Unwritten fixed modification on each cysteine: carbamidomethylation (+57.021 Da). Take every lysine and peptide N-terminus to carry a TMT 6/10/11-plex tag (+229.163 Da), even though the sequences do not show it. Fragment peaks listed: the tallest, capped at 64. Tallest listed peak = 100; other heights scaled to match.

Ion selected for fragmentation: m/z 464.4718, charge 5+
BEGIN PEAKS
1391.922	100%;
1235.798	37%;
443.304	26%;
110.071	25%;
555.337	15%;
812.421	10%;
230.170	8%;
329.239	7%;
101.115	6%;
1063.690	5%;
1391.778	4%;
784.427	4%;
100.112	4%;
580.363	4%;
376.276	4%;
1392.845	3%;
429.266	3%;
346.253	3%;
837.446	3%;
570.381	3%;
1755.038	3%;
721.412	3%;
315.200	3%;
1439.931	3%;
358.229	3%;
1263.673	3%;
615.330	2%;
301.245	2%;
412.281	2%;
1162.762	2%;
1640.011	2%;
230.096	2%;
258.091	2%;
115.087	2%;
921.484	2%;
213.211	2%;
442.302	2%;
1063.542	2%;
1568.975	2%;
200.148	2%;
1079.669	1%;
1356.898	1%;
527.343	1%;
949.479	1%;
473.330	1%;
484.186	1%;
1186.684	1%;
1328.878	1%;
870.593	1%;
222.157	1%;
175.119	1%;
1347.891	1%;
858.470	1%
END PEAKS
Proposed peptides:
1. QAADAEM[+15.9949]EKHKK (fairly confident, 90%)
Modified residues: oxidation on M7 | Precursor error: -0.4 ppm | Explained intensity: 17% | Backbone bonds with an ion: 6 of 11 | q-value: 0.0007 | From protein: Plectin (PLEC, Q15149) | Protein's organism: Homo sapiens | Neutral mass: 2317.323 Da | Stretches of unproven order: A3-D4, A5-M7, E8-K9, H10-K11
Interpreted peaks: 110.071 (immonium H), 230.170 (cleaved tag), 376.276 (y1), 429.266 (b2), 1755.038 (y9-CH4SO), 1439.931 (y6-CH4SO), 358.229 (b1), 615.330 (b4), 1640.011 (y8-CH4SO), 1568.975 (y7-CH4SO), 1356.898 (y5), 870.593 (y3)

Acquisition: Material from Homo sapiens was analysed. Protease for the digest: trypsin. Run on Q Exactive HF-X. Fragments with a clear isotope pattern were recalculated as singly charged ions.